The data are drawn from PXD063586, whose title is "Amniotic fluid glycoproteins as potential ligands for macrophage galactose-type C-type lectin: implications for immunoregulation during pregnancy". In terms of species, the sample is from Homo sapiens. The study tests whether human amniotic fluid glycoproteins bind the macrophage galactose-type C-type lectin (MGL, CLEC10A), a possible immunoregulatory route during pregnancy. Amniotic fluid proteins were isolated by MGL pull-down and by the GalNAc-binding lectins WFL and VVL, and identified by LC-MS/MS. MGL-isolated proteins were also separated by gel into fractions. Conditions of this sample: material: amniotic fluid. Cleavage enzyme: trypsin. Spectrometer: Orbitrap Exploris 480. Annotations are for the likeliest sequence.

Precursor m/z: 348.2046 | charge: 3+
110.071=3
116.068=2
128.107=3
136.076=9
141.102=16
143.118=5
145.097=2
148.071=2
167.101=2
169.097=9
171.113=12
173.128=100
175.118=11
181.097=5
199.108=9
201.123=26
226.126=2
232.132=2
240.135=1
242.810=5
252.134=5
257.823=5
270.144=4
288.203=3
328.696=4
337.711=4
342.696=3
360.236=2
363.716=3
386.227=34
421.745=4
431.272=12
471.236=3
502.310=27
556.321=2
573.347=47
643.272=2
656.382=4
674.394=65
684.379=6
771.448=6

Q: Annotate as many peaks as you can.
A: y1 +R = 175.118, y2 +K(cam) = 360.236, y3 +A = 431.272, y4 +A = 502.310, y5 +A = 573.347, y6 +T = 674.394, y7 +P = 771.448, y7^2 = 386.227, y7^3 = 257.823, y8^2 +A = 421.745, b2 +SL = 201.123, y5-NH3 = 556.321, y6-H2O = 656.382, y6-H2O^2 = 328.696, a2 = 173.128, internal AP-CO = 141.102, internal AP = 169.097, internal PT-CO = 171.113, internal PT-H2O = 181.097, internal PT = 199.108, internal APT-H2O = 252.134, internal APT = 270.144

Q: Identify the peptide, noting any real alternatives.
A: SLAPTAAAK(cam)R, 0.90